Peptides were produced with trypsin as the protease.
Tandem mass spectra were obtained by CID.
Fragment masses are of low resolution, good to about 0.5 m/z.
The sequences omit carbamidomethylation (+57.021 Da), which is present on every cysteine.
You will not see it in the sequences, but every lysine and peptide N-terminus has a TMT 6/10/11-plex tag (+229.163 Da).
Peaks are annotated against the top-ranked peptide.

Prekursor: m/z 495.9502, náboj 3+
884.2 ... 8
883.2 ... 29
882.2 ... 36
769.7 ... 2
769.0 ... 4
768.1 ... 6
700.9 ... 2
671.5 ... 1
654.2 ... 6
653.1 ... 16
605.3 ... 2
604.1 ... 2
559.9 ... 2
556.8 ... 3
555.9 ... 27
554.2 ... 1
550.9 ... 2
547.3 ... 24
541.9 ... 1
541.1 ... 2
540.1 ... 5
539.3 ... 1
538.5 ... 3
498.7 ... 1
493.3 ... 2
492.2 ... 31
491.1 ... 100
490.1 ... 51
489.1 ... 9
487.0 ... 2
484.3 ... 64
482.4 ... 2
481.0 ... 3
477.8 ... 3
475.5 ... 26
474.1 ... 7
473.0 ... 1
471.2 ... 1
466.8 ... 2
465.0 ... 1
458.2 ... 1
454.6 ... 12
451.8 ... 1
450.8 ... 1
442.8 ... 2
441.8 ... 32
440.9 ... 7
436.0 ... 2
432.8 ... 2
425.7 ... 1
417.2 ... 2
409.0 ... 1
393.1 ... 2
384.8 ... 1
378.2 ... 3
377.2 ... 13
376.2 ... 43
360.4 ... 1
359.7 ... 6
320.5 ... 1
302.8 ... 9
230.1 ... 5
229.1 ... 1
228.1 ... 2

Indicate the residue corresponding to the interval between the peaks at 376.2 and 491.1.
Subtraction gives 114.9, which matches the residue mass of aspartate (D) (115.0).

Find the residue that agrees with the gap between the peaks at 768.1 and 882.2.
Measured gap 114.1 versus residue mass 114.0: a match to asparagine (N).

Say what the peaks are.
302.8 (y3++); 359.7 (y4++); 376.2 (y1+); 377.2 (y1+ isotope); 393.1 (b1+); 441.8 (b5++); 489.1 (b6-H2O++); 490.1 (parent-H2O+++); 491.1 (y2+); 492.2 (y2+ isotope); 540.1 (b2+); 541.1 (b2+ isotope); 547.3 (y7++); 555.9 (b7++); 653.1 (b3+); 654.2 (b3+ isotope); 768.1 (b4+); 882.2 (b5+)

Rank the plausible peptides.
YFLDNLDK (99%)

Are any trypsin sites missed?
None were missed.